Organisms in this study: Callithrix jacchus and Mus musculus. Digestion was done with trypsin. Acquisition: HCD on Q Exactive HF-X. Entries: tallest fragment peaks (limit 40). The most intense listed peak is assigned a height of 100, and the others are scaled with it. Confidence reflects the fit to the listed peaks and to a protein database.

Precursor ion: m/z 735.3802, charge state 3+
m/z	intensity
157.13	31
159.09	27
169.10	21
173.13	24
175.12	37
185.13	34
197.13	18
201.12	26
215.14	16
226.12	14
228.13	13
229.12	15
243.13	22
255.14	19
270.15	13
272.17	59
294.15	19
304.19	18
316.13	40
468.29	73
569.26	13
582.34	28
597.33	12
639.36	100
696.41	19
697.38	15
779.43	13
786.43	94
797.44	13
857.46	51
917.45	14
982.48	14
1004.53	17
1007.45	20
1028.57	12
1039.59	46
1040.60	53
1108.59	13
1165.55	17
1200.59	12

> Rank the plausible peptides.
ALVGQQVTLEC(+58.01)FAFGNPVPR
Probability correct: 0.99

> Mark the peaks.
175.12,y1
272.17,y2
468.29,y4
582.34,y5
639.36,y6
786.43,y7
857.46,y8
1004.53,y9
1165.55,y10
185.13,b2
597.33,b6
696.41,b7
1200.59,b11
255.14,y2-NH3
157.13,a2
173.13,internal VT-CO
197.13,internal PV
201.12,internal VT
215.14,internal TL
228.13,internal QV
243.13,internal LE

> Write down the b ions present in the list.
b2, b6, b7 and b11.

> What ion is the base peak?
That peak, m/z 639.36, is y6: the last 6 residues (GNPVPR), charge 1+.

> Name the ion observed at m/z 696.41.
It is b7 at m/z 696.41: the first 7 residues (ALVGQQV), charge 1+.

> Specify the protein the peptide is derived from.
Contactin-2 (Cntn2, Q61330, Mus musculus), residues 253 to 272; the same sequence is also encoded elsewhere (other genes: 1).